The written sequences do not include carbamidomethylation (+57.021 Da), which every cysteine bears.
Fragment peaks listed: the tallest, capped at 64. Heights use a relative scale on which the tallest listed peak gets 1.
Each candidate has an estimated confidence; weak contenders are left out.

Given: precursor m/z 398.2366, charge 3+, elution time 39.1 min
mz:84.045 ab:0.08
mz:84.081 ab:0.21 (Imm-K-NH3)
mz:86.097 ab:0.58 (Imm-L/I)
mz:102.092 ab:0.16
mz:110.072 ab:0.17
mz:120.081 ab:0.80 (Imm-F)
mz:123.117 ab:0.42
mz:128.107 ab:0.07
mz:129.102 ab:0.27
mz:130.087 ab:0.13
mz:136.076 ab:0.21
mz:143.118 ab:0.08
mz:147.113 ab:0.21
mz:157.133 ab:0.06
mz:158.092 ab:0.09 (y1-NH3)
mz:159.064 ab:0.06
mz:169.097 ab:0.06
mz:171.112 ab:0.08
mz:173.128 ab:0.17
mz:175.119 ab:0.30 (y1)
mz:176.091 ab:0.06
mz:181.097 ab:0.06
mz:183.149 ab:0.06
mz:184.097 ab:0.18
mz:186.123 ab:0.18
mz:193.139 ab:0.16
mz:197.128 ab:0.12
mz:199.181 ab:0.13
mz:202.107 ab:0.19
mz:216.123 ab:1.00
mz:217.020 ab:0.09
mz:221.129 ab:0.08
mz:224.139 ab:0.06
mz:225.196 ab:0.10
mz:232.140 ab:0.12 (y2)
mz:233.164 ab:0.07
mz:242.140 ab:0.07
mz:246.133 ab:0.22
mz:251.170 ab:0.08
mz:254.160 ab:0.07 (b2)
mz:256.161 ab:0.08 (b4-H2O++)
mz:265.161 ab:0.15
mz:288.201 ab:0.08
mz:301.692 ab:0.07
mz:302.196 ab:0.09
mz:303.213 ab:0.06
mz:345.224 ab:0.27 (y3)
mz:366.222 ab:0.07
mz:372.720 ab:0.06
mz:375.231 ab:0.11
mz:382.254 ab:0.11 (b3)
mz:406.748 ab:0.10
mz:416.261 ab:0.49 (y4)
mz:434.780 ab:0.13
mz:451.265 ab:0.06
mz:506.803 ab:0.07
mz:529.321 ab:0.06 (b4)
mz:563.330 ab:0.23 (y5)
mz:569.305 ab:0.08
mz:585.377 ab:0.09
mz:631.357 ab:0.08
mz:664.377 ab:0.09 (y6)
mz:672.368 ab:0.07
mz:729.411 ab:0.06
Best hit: RPKFTFALGR
How sure: 99%
Modified residues: none
Calculated mass: 1191.6877 Da
Matched intensity: 35%
Backbone bonds with an ion: 8 of 9
Residues whose order the peaks leave open: R1-P2

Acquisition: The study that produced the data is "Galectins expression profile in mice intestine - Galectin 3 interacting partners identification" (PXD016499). The sample originates from Mus musculus. Protease used: trypsin. Fragment ions were generated by HCD.